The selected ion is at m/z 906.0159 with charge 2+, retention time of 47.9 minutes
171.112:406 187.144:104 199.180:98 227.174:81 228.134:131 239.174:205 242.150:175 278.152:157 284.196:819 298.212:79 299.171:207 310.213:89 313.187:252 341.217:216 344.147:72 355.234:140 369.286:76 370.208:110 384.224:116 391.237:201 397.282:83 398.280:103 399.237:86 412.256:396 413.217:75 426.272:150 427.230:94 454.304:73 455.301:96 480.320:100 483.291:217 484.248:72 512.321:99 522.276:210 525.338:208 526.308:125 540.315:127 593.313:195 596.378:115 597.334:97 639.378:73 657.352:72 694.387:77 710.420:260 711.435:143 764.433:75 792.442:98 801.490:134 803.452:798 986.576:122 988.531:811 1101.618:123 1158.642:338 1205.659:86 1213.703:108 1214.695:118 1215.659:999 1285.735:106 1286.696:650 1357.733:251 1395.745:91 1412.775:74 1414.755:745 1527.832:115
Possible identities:
* VAILGAAGGIGQPLAMLMK (prob. 99%)
Modified residues: none
Formula: C81H143N21O21S2
Precursor mass error: -2.0 ppm
Measured neutral mass: 1810.017 Da
Stretches of unproven order: V1-A2, G11-Q12, P13-L14, M18-K19
Explained peaks:
  171.112 b2
  199.180 internal-IL-28
  227.174 internal-IL
  228.134 internal-GGI
  242.150 internal-LGA
  278.152 y2
  284.196 b3
  298.212 internal-AIL
  299.171 internal-IGQ
  313.187 internal-LGAA
  355.234 internal-AILG
  369.286 a4
  391.237 y3
  397.282 b4
  454.304 b5
  522.276 y4
  525.338 b6
  526.308 internal-PLAML
  593.313 y5
  596.378 b7
  710.420 b9
  764.433 y16^2
  803.452 y7
  988.531 y9
  1101.618 y10
  1158.642 y11
  1215.659 y12
  1286.696 y13
  1357.733 y14
  1414.755 y15
  1527.832 y16

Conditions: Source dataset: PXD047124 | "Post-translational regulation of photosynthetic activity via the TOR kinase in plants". Biological source: Nicotiana benthamiana. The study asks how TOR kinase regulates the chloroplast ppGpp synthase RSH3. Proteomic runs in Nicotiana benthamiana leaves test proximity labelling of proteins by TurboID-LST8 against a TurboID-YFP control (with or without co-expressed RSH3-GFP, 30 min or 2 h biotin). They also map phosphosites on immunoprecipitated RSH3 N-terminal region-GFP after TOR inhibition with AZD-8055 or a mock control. Sample conditions: material: leaf. Protease used: trypsin. Tandem mass spectra were obtained on Q Exactive by means of HCD fragmentation.